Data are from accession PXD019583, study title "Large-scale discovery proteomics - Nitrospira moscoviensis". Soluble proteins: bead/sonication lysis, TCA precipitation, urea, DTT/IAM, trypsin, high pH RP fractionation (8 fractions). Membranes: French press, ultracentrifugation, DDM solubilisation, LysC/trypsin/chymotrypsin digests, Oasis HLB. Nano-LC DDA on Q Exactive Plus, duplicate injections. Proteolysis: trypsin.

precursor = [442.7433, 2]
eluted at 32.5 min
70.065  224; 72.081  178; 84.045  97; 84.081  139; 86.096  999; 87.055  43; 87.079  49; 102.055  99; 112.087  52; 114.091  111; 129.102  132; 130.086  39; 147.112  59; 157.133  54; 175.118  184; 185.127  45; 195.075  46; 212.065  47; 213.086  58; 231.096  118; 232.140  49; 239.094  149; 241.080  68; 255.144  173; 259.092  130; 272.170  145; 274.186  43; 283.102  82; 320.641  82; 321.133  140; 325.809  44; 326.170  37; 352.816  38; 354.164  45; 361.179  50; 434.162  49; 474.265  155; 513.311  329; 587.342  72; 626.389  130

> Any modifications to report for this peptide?
None to report.

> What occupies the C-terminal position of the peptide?
R (arginine).

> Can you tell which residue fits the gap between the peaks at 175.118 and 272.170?
Spacing 97.052 -> proline (P), residue mass 97.053.

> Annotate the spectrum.
175.118 = y1 +R; 272.170 = y2 +P; 513.311 = y5 +AGI; 626.389 = y6 +I; 259.092 = b2 +EE; 255.144 = y2-NH3; 241.080 = b2-H2O; 354.164 = b3-H2O; 102.055 = a1; 231.096 = a2; 157.133 = int(IA-CO); 185.127 = int(IA); 70.065 = imm. P; 84.045 = imm. E-H2O; 86.096 = imm. L/I; 112.087 = imm. R-NH3

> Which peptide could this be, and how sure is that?
EEIAGIPR
Reliability: strong, 95%

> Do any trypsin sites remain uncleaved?
None present.